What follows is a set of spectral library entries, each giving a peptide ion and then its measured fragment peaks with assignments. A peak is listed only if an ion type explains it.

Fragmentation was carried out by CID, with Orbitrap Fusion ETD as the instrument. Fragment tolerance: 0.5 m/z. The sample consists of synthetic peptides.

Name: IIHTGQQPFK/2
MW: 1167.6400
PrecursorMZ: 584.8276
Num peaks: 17
276.04 7 y2-H2O
364.16 13 b3
391.21 7 y3
462.92 51 y8-H2O++
465.20 7 b4
471.75 87 y8++
519.24 10 y4
522.28 10 b5
575.64 100 parent-H2O++
704.30 12 y6
778.33 8 b7
805.32 24 y7
875.33 6 b8
925.30 10 y8-NH3
942.37 13 y8
1004.42 9 b9-H2O
1022.46 5 b9
Reliability: 0.99

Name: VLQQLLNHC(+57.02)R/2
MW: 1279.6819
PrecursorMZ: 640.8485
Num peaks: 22
335.09 33 y2
341.13 15 b3
469.24 13 b4
472.17 40 y3
534.83 42 y8++
565.30 12 b5-NH3
569.18 8 y4-NH3
586.18 91 y4
587.20 19 y4 isotope
591.36 48 y9++
695.38 14 b6
699.27 100 y5
700.28 19 y5 isotope
812.36 61 y6
813.37 15 y6 isotope
923.40 10 y7-NH3
940.43 58 y7
941.38 16 y7 isotope
946.45 24 b8
1068.44 24 y8
1069.44 8 y8 isotope
1106.49 10 b9
Reliability: 0.99